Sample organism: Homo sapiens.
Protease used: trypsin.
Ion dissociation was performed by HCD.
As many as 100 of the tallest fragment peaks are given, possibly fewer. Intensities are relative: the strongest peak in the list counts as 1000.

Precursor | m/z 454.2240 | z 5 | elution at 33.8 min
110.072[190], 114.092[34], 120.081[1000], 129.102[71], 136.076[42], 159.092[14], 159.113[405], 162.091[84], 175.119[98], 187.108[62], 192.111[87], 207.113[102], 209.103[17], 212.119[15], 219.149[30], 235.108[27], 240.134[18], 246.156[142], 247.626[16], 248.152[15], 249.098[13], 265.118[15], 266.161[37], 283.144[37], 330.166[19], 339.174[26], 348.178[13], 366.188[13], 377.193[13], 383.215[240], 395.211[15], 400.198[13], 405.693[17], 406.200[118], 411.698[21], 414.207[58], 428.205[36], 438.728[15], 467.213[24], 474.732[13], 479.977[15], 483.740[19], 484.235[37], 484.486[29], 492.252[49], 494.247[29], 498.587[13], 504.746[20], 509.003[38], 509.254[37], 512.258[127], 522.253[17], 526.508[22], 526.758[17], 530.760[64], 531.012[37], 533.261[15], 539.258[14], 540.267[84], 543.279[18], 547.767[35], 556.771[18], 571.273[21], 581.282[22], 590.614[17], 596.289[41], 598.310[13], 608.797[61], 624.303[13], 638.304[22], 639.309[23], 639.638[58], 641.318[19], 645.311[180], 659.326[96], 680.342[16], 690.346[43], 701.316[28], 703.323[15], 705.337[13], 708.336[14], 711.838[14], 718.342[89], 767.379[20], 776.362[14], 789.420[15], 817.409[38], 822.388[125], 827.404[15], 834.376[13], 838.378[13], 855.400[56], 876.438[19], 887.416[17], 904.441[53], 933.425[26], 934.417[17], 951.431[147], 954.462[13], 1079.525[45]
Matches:
  FSVFYRNHHKEYFQ[Deamidated]HAR	almost certain, 99%
Mods: deamidation on Q14 | Formula: C106H143N31O26 | Calculated mass: 2266.0821 Da | Explained intensity: 67% | Protein match: Phytanoyl-CoA hydroxylase-interacting protein (PHYHIP, Q92561) | Observed mass: 2266.084 Da | Order not fixed by the main ion series: F1-S2, Y5-H8
Peak annotations: 175.119 y1 | 246.156 y2 | 383.215 y3 | 192.111 y3^2 | 512.258 y4 | 659.326 y5 | 330.166 y5^2 | 822.388 y6 | 411.698 y6^2 | 951.431 y7 | 1079.525 y8 | 540.267 y8^2 | 608.797 y9^2 | 406.200 y9^3 | 596.289 y13^3 | 645.311 y14^3 | 235.108 b2 | 366.188 y3-NH3 | 494.247 y4-H2O | 933.425 y7-H2O | 467.213 y7-H2O^2 | 207.113 a2 | 159.113 internal-SV-CO | 187.108 internal-SV | 209.103 internal-HA | 266.161 internal-HK | 571.273 internal-YRNH | 581.282 internal-FYRN | 110.072 imm. H | 120.081 imm. F | 136.076 imm. Y